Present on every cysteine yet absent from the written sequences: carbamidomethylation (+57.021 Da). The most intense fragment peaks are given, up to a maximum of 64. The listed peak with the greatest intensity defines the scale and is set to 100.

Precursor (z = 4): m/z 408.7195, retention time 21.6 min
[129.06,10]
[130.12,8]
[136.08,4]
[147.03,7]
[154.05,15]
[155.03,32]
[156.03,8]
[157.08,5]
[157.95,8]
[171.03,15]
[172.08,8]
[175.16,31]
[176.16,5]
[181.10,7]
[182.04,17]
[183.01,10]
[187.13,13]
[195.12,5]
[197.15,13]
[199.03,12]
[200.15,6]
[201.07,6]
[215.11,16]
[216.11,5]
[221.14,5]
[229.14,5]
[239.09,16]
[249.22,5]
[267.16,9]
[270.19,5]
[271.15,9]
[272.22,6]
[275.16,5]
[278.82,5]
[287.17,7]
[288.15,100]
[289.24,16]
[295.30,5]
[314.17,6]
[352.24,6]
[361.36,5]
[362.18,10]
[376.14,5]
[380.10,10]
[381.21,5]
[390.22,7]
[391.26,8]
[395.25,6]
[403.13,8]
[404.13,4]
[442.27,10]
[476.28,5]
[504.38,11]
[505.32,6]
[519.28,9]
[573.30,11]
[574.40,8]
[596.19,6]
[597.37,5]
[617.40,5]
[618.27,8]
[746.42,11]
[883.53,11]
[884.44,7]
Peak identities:
* 288.15 = y2
* 175.16 = y1
* 182.04 = b2-18
* 504.38 = y4
* 883.53 = y7
* 746.42 = y6
* 442.27 = y7^2+
* 271.15 = y2-17
* 618.27 = y10^2+
* 884.44 = y7 iso1
* 617.40 = y5
* 270.19 = y2-18
Ranking:
* QAPTITHHELTN[+0.9840]IR | secure
Chemical formula: C70H114N22O23; Calculated monoisotopic mass: 1630.8427 Da; Matched intensity: 34%; Bond coverage: 7 of 13; Observed mass: 1630.849 Da

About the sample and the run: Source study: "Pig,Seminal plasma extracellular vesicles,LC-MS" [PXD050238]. The biological material was derived from Sus scrofa domesticus. Sample details: strain: Yorkshire; material: seminal plasma extracellular vesicles; extract: ultracentrifugation-isolated vesicles, urea lysis, FASP trypsin digest. Enzymatic digestion was performed using trypsin. MS2 spectra: HCD, acquired on Orbitrap Fusion. Fragment m/z values are accurate only to about 0.5.